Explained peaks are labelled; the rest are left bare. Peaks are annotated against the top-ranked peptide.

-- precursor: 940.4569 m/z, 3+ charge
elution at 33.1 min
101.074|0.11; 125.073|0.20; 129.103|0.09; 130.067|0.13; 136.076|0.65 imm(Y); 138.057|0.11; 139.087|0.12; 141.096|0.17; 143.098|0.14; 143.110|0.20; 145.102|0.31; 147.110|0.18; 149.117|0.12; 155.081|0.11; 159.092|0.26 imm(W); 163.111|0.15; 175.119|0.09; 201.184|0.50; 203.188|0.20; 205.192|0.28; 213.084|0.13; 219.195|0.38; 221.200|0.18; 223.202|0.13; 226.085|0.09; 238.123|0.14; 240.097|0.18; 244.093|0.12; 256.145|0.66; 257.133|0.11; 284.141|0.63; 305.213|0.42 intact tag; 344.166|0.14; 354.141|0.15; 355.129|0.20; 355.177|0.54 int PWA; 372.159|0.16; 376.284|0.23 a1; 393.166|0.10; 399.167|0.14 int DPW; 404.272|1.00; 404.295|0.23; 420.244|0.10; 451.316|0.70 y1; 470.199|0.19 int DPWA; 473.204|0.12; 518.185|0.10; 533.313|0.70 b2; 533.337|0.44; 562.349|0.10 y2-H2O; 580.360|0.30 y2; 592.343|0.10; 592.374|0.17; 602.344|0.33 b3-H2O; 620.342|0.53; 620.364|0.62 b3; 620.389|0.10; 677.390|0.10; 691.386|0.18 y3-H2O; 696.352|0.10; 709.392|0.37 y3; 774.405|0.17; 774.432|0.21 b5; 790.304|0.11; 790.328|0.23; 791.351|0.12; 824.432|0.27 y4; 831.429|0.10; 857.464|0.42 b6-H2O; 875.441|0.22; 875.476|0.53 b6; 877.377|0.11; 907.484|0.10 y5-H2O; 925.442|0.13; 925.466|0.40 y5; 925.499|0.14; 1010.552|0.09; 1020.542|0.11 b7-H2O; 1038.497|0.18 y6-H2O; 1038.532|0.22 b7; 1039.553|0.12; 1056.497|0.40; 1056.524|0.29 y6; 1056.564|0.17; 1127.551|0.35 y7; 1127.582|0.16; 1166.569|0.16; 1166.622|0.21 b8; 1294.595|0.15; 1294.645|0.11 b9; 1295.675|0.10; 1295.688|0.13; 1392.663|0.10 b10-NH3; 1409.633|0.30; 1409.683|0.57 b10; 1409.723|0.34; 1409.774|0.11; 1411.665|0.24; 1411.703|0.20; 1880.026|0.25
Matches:
* (itraq8)-VESPGTYQQDPWAMTDEEK(itraq8) (99%)
Elemental formula: C109[13C]14H187N29[15N]2O42S | Theoretical neutral mass: 2818.3581 Da | Precursor mass error: -3.3 ppm | Matched intensity: 41% | Cleavages seen: 15 of 18 | Protein: peptidylprolyl isomerase (AIP, A0ABI7YX46) | Position in protein: 157-175 | Organism: Felis catus | Observed mass: 2818.349 Da

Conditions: This sample is of Felis catus origin. Enzyme used for proteolysis: trypsin. What were the spectra measured on? TripleTOF 5600.